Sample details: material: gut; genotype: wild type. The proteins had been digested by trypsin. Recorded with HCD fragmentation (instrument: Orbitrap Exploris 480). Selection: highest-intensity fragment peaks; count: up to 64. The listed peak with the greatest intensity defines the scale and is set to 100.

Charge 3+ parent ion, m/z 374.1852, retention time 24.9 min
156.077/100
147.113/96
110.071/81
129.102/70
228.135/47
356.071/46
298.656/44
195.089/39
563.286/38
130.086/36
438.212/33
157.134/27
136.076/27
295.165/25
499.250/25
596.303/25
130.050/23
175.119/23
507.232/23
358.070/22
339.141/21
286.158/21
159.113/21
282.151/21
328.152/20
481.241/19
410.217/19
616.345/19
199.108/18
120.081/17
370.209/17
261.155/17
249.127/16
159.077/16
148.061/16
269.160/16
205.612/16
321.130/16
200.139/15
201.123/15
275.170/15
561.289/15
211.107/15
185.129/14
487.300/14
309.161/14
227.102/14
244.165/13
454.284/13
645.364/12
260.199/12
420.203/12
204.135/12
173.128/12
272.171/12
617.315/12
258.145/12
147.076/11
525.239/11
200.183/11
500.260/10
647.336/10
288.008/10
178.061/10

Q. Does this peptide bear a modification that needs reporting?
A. Nope.

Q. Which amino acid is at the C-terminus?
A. The residue is histidine (H).

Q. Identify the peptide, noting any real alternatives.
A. GHSGVSPETLH, secure, 99%

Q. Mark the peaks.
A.
ion	m/z
imm. H	110.071
y1+	156.077
b2+	195.089
y2+	269.160
y5++	298.656
b4-H2O+	321.130
internal-PET	328.152
b4+	339.141
y3+	370.209
a5+	410.217
b5-H2O+	420.203
b5+	438.212
y4-H2O+	481.241
y4+	499.250
b6-H2O+	507.232
b6+	525.239
y5+	596.303

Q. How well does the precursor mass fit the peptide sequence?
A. Calculated m/z 374.1842 implies an error of +2.6 ppm.

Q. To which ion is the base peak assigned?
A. m/z 156.077 corresponds to y1+, i.e. the last residue (H), charge 1+.